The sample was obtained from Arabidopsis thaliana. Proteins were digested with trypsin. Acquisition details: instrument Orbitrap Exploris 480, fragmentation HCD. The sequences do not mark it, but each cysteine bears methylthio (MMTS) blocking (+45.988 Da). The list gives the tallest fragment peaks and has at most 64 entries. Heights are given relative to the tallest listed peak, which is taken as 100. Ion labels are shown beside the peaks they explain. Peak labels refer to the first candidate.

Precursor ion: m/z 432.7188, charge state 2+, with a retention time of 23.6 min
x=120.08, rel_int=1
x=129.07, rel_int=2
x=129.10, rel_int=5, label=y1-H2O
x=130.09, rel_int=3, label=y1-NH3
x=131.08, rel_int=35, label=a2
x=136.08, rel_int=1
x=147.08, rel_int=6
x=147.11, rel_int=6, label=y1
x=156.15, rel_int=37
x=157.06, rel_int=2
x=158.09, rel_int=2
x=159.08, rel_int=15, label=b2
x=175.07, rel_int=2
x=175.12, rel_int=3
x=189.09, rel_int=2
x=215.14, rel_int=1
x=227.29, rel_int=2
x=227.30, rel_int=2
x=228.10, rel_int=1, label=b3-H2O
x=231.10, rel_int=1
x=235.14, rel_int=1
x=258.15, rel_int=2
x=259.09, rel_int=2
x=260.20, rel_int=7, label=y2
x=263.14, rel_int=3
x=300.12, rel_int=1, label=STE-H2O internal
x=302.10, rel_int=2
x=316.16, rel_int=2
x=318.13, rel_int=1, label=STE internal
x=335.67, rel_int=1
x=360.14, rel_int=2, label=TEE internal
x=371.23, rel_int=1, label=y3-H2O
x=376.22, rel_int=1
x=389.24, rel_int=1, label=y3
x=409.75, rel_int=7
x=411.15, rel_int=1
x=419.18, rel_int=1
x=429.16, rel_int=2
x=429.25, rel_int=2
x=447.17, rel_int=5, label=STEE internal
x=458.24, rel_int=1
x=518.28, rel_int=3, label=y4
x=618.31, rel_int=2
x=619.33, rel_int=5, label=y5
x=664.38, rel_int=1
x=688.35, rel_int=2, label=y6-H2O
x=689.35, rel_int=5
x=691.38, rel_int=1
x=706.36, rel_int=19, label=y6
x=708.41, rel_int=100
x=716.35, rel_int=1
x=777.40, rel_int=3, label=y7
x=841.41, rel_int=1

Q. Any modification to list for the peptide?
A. Negative.

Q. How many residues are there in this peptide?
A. Peptide length = 8 residues.

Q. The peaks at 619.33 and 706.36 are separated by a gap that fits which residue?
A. The gap is 87.03, which matches serine (S), residue mass 87.03.

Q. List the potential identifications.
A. {"SASTEEIK": 0.99}

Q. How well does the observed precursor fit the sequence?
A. Against the calculated m/z of 432.7191, the error is -0.7 ppm.

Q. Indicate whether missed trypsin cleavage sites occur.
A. Zero.

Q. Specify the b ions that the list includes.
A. b2.

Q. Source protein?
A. Regulator of chromosome condensation (RCC1) family protein (At5g11580, A0A654G0U8), residues 449 to 456; the same sequence is also encoded elsewhere (other genes: 4).